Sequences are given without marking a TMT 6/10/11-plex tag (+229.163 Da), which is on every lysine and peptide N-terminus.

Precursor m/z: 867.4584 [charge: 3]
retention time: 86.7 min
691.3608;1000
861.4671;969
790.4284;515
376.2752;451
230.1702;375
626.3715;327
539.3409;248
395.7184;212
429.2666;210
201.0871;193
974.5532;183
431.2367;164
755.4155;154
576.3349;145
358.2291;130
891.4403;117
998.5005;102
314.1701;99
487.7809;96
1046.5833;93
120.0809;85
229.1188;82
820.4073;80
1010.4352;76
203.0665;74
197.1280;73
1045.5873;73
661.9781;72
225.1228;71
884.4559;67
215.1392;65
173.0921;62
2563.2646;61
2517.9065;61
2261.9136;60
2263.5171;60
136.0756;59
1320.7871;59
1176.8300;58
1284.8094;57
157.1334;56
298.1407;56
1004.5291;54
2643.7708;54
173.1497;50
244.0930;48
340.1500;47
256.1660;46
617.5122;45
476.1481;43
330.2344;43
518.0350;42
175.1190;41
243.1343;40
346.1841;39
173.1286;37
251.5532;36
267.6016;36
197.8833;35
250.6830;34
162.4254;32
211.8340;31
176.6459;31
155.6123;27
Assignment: QAFDVAIAELDSLNEESYK
Confidence in the match: 0.99
PTMs: only the fixed ones | Monoisotopic mass: 2599.3423 Da | Error: +4.3 ppm | Cleavages seen: 14 of 18 | From protein: 14-3-3-like protein GF14-C (KIW84_015278, A0A9D5H057) | Protein positions: 197-215 | Taxon: Pisum sativum
Identified fragments:
- y1, 376.2752
- y2, 539.3409
- y3, 626.3715
- y4, 755.4155
- y5, 884.4559
- y6, 998.5005
- b1, 358.2291
- b2, 429.2666
- b3, 576.3349
- b4, 691.3608
- b5, 790.4284
- b6, 861.4671
- b7, 974.5532
- b8, 1045.5873
- a1, 330.2344
- internal-AE-CO, 173.0921
- internal-AE, 201.0871
- internal-DS, 203.0665
- internal-EL-CO, 215.1392
- internal-EL-H2O, 225.1228
- internal-LD, 229.1188
- internal-EL, 243.1343
- internal-NE, 244.0930
- internal-AIA, 256.1660
- internal-IAE, 314.1701
- Imm-F, 120.0809
- Imm-Y, 136.0756
- whole tag, 230.1702
- b8 isotope, 1046.5833

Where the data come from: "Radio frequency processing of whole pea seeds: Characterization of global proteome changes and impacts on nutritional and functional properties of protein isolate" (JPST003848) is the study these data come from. The sample derives from Lathyrus oleraceus subsp. oleraceus. Recorded for this sample: material: seed protein isolate. Proteins were digested with trypsin. Recorded with HCD fragmentation (instrument: Q Exactive).